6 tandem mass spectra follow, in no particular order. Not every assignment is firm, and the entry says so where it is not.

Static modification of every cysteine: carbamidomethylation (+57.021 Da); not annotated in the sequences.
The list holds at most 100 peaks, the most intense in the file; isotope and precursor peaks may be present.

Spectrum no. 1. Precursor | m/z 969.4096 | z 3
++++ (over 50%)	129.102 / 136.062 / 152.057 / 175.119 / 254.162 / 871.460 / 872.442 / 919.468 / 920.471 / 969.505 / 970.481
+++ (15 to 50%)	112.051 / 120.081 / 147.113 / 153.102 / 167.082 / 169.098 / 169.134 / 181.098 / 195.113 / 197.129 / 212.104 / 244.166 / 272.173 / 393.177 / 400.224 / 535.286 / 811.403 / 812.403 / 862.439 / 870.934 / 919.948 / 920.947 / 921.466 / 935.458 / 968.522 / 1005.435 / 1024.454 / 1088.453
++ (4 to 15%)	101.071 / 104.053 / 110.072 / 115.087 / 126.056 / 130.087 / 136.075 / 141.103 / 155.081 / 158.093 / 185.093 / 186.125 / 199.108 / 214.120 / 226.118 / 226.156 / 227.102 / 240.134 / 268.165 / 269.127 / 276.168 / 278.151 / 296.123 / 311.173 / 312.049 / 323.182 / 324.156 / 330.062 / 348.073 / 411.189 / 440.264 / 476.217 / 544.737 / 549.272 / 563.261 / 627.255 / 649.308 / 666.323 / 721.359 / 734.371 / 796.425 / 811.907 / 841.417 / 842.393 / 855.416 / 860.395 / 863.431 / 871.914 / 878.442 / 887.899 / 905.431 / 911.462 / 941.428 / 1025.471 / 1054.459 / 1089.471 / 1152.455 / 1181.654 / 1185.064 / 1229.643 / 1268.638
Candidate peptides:
- RPSGGSMM[Oxidation]GQT[Phospho]PPES[Phospho]PNVGPVMGTTTR at M+1 55%
- RPSGGSM[Oxidation]MGQT[Phospho]PPES[Phospho]PNVGPVMGTTTR at M+1 35%
Assigned peaks under the best match: 101.071 -> imm Q; 104.053 -> imm M; 158.093 -> y1-NH3; 175.119 -> y1; 254.162 -> b2; 276.168 -> y2; 311.173 -> int(PNV); 323.182 -> b3-H2O; 324.156 -> int(PPE); 535.286 -> y5; 544.737 -> b11-H3PO4^2; 649.308 -> y6-NH3; 666.323 -> y6; 811.403 -> y16-H3PO4^2; 811.907 -> y16-H3PO4^2 isotope; 812.403 -> y16-H3PO4^2 2nd isotope; 860.395 -> y16^2; 862.439 -> y8; 919.468 -> y9; 920.471 -> y9 isotope; 921.466 -> y9 2nd isotope; 941.428 -> b10-CH4SO; 1005.435 -> b10; 1088.453 -> b11-H3PO4; 1229.643 -> y12

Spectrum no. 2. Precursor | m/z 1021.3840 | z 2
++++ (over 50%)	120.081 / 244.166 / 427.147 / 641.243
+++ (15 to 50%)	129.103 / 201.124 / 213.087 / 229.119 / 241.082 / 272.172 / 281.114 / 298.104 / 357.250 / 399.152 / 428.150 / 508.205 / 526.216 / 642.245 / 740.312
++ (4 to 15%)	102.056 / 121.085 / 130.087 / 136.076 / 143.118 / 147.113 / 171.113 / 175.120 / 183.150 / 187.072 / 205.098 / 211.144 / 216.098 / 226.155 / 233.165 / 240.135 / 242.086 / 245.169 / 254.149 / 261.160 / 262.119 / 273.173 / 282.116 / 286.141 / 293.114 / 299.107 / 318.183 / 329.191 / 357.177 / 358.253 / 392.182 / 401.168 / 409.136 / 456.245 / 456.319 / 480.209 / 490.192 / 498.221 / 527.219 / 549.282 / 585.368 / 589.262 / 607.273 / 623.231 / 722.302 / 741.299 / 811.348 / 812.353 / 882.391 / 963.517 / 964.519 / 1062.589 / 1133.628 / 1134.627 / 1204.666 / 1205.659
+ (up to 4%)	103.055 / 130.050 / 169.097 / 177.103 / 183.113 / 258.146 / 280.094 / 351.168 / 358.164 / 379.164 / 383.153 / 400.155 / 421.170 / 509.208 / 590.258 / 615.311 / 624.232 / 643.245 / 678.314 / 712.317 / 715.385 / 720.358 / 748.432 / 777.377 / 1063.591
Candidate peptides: unassigned

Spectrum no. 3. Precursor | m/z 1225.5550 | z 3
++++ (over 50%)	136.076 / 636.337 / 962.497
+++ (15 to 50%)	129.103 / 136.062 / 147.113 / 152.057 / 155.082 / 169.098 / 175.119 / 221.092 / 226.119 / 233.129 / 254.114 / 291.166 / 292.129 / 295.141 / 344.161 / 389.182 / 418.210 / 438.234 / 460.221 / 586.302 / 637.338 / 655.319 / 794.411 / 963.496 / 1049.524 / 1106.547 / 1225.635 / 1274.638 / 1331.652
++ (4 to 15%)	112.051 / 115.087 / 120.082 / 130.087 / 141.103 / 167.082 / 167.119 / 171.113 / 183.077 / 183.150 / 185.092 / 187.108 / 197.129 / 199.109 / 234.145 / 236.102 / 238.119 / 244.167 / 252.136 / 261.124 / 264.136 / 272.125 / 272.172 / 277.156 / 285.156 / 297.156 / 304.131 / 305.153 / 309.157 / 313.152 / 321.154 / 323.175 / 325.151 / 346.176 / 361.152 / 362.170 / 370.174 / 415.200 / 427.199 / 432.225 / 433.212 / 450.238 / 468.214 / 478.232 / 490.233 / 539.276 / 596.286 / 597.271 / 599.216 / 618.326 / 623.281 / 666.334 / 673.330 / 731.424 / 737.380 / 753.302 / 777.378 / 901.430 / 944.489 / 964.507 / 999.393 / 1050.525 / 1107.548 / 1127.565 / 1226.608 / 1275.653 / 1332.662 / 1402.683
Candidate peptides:
- SVYGAYPGPPSPAS[Phospho]PMPSSPYTAGPAGSPAGTPTFGSK at M+1 40%
- SVYGAYPGPPS[Phospho]PASPMPSSPYTAGPAGSPAGTPTFGSK at M+1 20%
- SVYGAYPGPPSPASPMPSS[Phospho]PYTAGPAGSPAGTPTFGSK at M+1 20%
- SVYGAYPGPPSPASPMPS[Phospho]SPYTAGPAGSPAGTPTFGSK at M+1 5%
Assigned peaks under the best match: 120.082 -> imm F; 129.103 -> y1-H2O; 130.087 -> y1-NH3; 136.076 -> imm Y; 147.113 -> y1; 155.082 -> int(PG); 167.082 -> int(PS-H2O); 169.098 -> b2-H2O; 171.113 -> int(TP-CO); 185.092 -> int(PS); 187.108 -> b2; 199.109 -> int(TP); 221.092 -> int(YG); 226.119 -> int(AGP); 233.129 -> int(YP-CO); 234.145 -> y2; 252.136 -> int(PGP); 254.114 -> int(PSS-H2O); 261.124 -> int(YP); 272.125 -> int(PSS); 291.166 -> y3; 292.129 -> int(YGA); 297.156 -> int(AGPA); 313.152 -> int(PAGS); 344.161 -> int(PYT-H2O); 346.176 -> int(PTF); 362.170 -> int(PYT); 389.182 -> b4-H2O; 415.200 -> int(YPGP); 438.234 -> y4; 450.238 -> a5; 460.221 -> b5-H2O; 478.232 -> b5; 490.233 -> int(PYTAG); 539.276 -> y5; 597.271 -> int(PMPSSP); 618.326 -> y6-H2O; 623.281 -> b6-H2O; 636.337 -> y6; 637.338 -> y6 isotope; 666.334 -> y15^2; 737.380 -> y7; 777.378 -> y8-NH3; 794.411 -> y8; 944.489 -> y10-H2O; 962.497 -> y10; 963.496 -> y10 isotope; 964.507 -> y10 2nd isotope; 1049.524 -> y11; 1050.525 -> y11 isotope; 1106.547 -> y12; 1107.548 -> y12 isotope; 1274.638 -> y14; 1331.652 -> y15; 1332.662 -> y15 isotope; 1402.683 -> y16

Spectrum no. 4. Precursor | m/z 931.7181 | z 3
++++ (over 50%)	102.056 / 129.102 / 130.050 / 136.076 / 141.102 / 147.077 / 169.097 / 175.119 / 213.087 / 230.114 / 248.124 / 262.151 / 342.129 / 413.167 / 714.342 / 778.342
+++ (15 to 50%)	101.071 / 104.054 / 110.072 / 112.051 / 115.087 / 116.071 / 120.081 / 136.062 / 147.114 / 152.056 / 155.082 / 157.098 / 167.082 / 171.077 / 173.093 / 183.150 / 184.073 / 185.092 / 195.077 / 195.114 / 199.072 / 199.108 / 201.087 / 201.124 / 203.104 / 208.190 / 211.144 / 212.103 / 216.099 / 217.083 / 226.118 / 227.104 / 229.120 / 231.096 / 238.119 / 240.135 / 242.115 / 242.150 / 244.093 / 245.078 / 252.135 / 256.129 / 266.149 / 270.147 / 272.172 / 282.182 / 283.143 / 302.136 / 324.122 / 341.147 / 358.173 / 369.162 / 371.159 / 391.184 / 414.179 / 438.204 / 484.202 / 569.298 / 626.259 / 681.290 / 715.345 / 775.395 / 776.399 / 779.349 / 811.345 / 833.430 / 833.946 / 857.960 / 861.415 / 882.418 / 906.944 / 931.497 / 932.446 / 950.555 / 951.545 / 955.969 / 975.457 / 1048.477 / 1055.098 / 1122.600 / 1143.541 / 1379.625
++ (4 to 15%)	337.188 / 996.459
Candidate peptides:
- GGS[Phospho]NNDVNNVEVESATEAFPGADM[Oxidation]GSK at M+1 30%
- GGSNNDVNNVEVESAT[Phospho]EAFPGADM[Oxidation]GSK at M+1 30%
- GGSNNDVNNVEVES[Phospho]ATEAFPGADM[Oxidation]GSK at M+1 15%
Assigned peaks under the best match: 102.056 -> imm E; 104.054 -> imm M; 120.081 -> imm F; 129.102 -> y1-H2O; 147.114 -> y1; 184.073 -> b3-H3PO4; 341.147 -> y7^2; 438.204 -> y4; 626.259 -> b7-H3PO4; 681.290 -> y7; 714.342 -> y8-CH4SO; 715.345 -> y8-CH4SO isotope; 778.342 -> y8; 779.349 -> y8 isotope; 861.415 -> y9-CH4SO; 932.446 -> y10-CH4SO; 996.459 -> y10

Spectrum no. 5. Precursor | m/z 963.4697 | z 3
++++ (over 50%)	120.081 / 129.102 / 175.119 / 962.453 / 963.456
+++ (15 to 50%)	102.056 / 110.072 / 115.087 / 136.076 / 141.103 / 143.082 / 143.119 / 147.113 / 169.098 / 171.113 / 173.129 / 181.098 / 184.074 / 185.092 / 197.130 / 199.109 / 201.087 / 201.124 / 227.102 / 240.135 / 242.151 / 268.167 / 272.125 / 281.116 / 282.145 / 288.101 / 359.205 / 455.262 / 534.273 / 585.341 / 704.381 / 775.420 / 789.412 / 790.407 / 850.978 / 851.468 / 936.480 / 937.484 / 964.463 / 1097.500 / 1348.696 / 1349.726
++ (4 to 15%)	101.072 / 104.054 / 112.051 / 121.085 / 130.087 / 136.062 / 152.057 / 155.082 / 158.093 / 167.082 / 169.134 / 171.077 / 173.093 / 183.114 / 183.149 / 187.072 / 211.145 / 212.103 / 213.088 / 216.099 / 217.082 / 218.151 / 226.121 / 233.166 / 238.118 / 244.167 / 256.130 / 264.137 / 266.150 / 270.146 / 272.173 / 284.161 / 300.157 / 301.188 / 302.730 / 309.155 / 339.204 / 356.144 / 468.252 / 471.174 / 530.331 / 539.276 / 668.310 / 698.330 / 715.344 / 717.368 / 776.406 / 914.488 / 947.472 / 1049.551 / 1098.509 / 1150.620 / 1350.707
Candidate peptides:
- S[Phospho]MSVTNISTPAVAEAPTTLFGSDLIER at M+1 45%
- SMS[Phospho]VTNISTPAVAEAPTTLFGSDLIER at M+1 20%
- SMSVT[Phospho]NISTPAVAEAPTTLFGSDLIER at M+1 10%
- SMSVTNIST[Phospho]PAVAEAPTTLFGSDLIER at M+1 5%
Assigned peaks under the best match: 102.056 -> imm E; 104.054 -> imm M; 120.081 -> imm F; 121.085 -> imm F isotope; 158.093 -> y1-NH3; 175.119 -> y1; 242.151 -> int(AVA); 268.167 -> int(PAV); 270.146 -> int(TPA); 272.125 -> int(AEA); 282.145 -> int(VAE-H2O); 288.101 -> b3-H3PO4; 300.157 -> int(VAE); 339.204 -> int(PAVA); 530.331 -> y4; 715.344 -> b7-H3PO4; 789.412 -> y7; 936.480 -> y8; 937.484 -> y8 isotope; 1150.620 -> y10

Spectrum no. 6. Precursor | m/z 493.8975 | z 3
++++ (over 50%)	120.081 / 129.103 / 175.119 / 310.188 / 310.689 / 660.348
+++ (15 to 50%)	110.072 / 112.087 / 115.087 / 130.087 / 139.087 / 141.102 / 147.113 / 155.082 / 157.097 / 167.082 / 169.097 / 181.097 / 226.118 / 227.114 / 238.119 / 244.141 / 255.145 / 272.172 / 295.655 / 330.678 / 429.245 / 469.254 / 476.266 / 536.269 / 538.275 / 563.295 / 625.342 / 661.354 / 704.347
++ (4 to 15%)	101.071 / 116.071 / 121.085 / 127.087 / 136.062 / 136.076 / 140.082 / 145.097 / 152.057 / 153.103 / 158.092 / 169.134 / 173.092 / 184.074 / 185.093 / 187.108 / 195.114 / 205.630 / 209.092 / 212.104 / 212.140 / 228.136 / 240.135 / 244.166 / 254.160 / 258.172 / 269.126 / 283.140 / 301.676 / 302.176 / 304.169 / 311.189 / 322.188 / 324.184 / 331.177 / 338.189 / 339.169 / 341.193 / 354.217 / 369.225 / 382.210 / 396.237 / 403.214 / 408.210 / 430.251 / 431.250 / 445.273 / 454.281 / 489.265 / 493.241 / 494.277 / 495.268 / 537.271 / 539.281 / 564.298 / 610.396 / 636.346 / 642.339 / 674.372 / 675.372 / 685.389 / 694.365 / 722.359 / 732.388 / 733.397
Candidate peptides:
- SRPQS[Phospho]PSPSGFPR 80%
- SRPQSPS[Phospho]PSGFPR 20%
Assigned peaks under the best match: 101.071 -> imm Q; 112.087 -> imm R-NH3; 120.081 -> imm F; 121.085 -> imm F isotope; 158.092 -> y1-NH3; 175.119 -> y1; 227.114 -> b2-NH3; 244.141 -> b2; 254.160 -> y2-H2O; 255.145 -> y2-NH3; 272.172 -> y2; 330.678 -> y6^2; 331.177 -> y6^2 isotope; 341.193 -> b3; 469.254 -> b4; 476.266 -> y4; 538.275 -> b5-H3PO4; 539.281 -> b5-H3PO4 isotope; 563.295 -> y5; 564.298 -> y5 isotope; 642.339 -> y6-H2O; 660.348 -> y6; 661.354 -> y6 isotope; 722.359 -> b7-H3PO4

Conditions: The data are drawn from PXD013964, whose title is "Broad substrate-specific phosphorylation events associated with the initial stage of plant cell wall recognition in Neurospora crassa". The specimen is from Neurospora crassa. Protein digestion was performed with trypsin. Instrument for these spectra: Q Exactive.